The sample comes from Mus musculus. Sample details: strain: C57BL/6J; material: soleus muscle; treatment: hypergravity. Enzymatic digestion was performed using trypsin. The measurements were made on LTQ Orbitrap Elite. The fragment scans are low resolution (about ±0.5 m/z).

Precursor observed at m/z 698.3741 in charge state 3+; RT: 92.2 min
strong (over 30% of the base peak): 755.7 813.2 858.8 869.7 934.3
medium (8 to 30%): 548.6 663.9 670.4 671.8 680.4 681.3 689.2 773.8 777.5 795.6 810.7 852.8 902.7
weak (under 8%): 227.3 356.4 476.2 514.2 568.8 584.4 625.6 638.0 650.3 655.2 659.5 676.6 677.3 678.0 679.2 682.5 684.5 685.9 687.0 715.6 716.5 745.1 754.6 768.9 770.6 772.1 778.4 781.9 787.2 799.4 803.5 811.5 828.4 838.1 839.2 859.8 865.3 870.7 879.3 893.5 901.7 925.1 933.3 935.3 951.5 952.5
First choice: LLEIDPYLK[Carbamidomethyl]PFAADFQR (prob. 0.85)
Error: +0.5 ppm
Matched intensity: 36%
Bonds covered: 6 of 16
Neutral mass: 2092.100 Da
Identified fragments: [(934.3, "y15²⁺"), (755.7, "y12²⁺"), (869.7, "y14²⁺"), (813.2, "y13²⁺"), (584.4, "b5"), (951.5, "y8"), (476.2, "y8²⁺"), (227.3, "b2"), (952.5, "y8 iso1"), (568.8, "y9²⁺")]